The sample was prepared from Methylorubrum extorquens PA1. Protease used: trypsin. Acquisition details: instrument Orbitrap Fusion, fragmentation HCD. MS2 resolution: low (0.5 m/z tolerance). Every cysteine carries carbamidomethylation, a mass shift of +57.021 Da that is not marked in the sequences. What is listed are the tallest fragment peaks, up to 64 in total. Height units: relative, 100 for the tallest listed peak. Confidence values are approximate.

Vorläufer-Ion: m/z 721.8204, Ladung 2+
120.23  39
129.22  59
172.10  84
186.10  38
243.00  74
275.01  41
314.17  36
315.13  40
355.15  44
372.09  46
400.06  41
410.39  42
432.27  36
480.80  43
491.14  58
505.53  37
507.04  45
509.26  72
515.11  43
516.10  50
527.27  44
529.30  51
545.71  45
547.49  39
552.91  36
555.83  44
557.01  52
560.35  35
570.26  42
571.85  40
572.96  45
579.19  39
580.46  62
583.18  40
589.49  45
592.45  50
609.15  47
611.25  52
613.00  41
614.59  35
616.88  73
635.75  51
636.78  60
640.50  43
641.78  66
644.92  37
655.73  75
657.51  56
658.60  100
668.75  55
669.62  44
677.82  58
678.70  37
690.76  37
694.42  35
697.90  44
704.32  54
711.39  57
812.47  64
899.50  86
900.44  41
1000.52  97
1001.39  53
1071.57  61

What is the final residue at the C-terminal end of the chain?
N = asparagine.

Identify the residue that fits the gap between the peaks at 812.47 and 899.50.
Spacing 87.03 -> serine (S), residue mass 87.03.

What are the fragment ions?
b2 172.10
b4-NH3 355.15
y5 711.39
y6 812.47
y7 899.50
y7 M+1 900.44
y8 1000.52
y8 M+1 1001.39
y9 1071.57

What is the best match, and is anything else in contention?
GNAEATSTCYRVN
Confidence: almost certain, 99%

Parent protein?
PASTA domain-containing protein (KEC54_07730, A0AAX3WJ97), residues 85 to 97; number of other genes with the same peptide: 1.

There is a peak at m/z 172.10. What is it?
Ion b2 is the peak at m/z 172.10: the first 2 residues (GN), charge 1+.